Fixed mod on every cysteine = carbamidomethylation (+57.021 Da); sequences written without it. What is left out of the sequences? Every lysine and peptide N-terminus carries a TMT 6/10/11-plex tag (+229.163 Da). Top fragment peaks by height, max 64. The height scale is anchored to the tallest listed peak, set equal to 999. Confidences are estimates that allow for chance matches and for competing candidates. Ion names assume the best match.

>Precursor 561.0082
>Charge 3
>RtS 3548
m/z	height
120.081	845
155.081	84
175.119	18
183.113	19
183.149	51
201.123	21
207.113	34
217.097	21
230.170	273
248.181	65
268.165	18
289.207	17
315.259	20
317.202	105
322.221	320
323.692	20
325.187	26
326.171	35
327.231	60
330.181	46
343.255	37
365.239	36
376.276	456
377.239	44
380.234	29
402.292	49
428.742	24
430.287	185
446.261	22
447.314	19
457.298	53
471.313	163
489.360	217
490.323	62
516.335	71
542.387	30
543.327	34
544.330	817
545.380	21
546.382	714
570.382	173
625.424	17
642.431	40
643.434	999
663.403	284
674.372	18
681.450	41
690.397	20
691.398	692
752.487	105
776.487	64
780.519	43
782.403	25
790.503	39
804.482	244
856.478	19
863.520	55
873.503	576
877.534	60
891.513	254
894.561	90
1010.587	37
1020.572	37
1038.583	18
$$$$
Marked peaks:
| m/z | ion |
|---|---|
| 376.276 | y(1) +K |
| 489.360 | y(2) +L |
| 546.382 | y(3) +G |
| 643.434 | y(4) +P |
| 322.221 | y(4)²⁺ |
| 790.503 | y(5) +F |
| 877.534 | y(6) +S |
| 317.202 | b(1) +S |
| 430.287 | b(2) +L |
| 544.330 | b(3) +N |
| 691.398 | b(4) +F |
| 804.482 | b(5) +L |
| 891.513 | b(6) +S |
| 1038.583 | b(7) +F |
| 625.424 | y(4)-H2O |
| 674.372 | b(4)-NH3 |
| 873.503 | b(6)-H2O |
| 1020.572 | b(7)-H2O |
| 289.207 | a(1) |
| 402.292 | a(2) |
| 516.335 | a(3) |
| 663.403 | a(4) |
| 776.487 | a(5) |
| 863.520 | a(6) |
| 1010.587 | a(7) |
| 155.081 | int. PG |
| 183.113 | int. LS-H2O |
| 201.123 | int. LS |
| 268.165 | int. PGL |
| 120.081 | immonium F |
| 230.170 | tag ion |
Putative peptide: SLNFLSFPGLK [very high]
Chemical formula: C75[13C]8H131N15[15N]2O19
Source protein: N-acetylneuraminate lyase (Npl, Q66H59)
Species: Rattus norvegicus
Residues the ladder does not order: none

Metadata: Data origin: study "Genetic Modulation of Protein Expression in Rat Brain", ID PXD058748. The origin of the sample is Rattus norvegicus. Proteins were digested with trypsin. Fragmentation was carried out by HCD, with Orbitrap Fusion as the instrument.